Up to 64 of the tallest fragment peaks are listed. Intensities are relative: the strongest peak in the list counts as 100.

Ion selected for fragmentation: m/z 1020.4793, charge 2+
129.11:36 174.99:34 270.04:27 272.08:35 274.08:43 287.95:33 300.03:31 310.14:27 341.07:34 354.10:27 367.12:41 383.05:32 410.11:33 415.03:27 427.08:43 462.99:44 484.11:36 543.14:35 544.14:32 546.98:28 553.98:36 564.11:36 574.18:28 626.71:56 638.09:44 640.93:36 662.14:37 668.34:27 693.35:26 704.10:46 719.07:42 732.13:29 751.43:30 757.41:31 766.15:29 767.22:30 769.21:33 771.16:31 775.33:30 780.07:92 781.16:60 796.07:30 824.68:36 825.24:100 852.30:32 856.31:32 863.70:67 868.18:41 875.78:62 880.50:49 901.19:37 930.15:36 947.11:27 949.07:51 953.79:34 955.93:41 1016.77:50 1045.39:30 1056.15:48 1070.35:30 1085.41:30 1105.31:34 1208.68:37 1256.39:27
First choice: QLGESDSDYDKEKLQER
Conf.: 90%
Chemical formula: C84H134N24O35
Theoretical neutral mass: 2038.9443 Da
Backbone bonds with an ion: 3 of 16
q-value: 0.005
Protein match: Chaperonin GroEL 1 (groEL1, Q119S1)
Taxon: Trichodesmium erythraeum
Neutral mass: 2038.944 Da
Assigned peaks:
mz,ion
1208.68,y9
174.99,y1
410.11,b4-H2O
1045.39,y8

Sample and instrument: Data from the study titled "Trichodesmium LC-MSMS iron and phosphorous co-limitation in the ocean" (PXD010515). Species of origin: Trichodesmium erythraeum IMS101. Recorded for this sample: strain: IMS101. Cleaved with trypsin. MS/MS acquired on Orbitrap Fusion. MS2 resolution: low (0.5 m/z tolerance).